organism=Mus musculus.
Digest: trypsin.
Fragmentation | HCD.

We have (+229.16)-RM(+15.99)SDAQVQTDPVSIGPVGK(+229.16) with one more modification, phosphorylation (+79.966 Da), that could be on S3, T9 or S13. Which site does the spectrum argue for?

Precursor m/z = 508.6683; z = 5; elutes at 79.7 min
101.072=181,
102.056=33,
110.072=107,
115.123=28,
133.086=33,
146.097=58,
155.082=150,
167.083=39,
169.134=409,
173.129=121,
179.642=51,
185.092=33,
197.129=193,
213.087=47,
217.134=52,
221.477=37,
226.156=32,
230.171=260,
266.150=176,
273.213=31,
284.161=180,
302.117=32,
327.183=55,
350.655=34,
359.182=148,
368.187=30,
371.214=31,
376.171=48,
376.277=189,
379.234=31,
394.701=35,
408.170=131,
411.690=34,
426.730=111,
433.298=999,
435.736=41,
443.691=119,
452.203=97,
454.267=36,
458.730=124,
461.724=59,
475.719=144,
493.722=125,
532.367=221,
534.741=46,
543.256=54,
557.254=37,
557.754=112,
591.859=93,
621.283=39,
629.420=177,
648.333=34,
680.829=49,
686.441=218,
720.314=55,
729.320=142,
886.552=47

Checked against b4^2 at 408.170, b5^2 at 443.691 and b8^2 at 621.283: S3 fits, no fit for T9. Evidence: b4^2 at 408.170, b5^2 at 443.691 and b10^2 at 729.320. Fits S3. Does not fit S13. Modified at S3: (+229.16)-RM(+15.99)S(+79.97)DAQVQTDPVSIGPVGK(+229.16).

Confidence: very high
Peak labels: y1 +K(+229.16) at 376.28; y2 +G at 433.30; y3 +V at 532.37; y4 +P at 629.42; y5 +G at 686.44; y7 +SI at 886.55; b3^2 +(+229.16)-RM(+15.99)S(+79.97) at 350.66; b4^2 +D at 408.17; b5^2 +A at 443.69; b7^2 +QV at 557.25; b8^2 +Q at 621.28; b10^2 +TD at 729.32; b4-98^2 at 359.18; b5-98^2 at 394.70; b6-98^2 at 458.73; b10-18^2 at 720.31; internal GP at 155.08; internal PV-28 at 169.13; internal DP-28 at 185.09; internal PV at 197.13; internal DP at 213.09; internal PVS-18 at 266.15; internal PVS at 284.16; internal PVSIG at 454.27; imm. Q at 101.07; intact tag at 230.17